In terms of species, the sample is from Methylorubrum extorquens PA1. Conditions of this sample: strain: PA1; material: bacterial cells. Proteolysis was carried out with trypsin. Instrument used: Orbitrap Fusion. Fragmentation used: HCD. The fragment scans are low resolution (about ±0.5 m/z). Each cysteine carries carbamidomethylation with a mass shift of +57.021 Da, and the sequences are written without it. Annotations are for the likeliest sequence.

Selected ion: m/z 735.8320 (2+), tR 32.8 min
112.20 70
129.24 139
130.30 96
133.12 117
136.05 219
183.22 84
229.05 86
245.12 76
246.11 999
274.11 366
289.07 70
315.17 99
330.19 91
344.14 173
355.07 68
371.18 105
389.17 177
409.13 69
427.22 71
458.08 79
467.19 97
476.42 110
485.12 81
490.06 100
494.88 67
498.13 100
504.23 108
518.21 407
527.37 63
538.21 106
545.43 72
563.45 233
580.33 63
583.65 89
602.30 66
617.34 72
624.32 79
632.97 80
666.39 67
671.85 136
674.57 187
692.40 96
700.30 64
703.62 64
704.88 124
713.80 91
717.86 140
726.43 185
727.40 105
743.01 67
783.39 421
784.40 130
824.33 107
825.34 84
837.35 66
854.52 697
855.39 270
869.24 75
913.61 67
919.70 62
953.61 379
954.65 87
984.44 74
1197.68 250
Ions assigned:
* 129.24 = y1-H2O
* 133.12 = a1
* 136.05 = immonium Y
* 246.11 = a2
* 274.11 = b2
* 371.18 = b3-H2O
* 389.17 = b3
* 476.42 = y4
* 518.21 = b4
* 545.43 = y5-H2O
* 563.45 = y5
* 617.34 = b5
* 726.43 = y6
* 727.40 = y6 iso1
* 783.39 = y7
* 784.40 = y7 iso1
* 837.35 = y8-NH3
* 854.52 = y8
* 855.39 = y8 iso1
* 953.61 = y9
* 954.65 = y9 iso1
* 1197.68 = y11
Top candidate: CIDEVAGYSNSQK (prob. 99%)
Modifications: only the fixed ones
Theoretical neutral mass: 1469.6457 Da
Bond coverage: 8 of 12
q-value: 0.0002
Measured neutral mass: 1469.649 Da
Order not fixed by the main ion series: C1-I2, N10-K13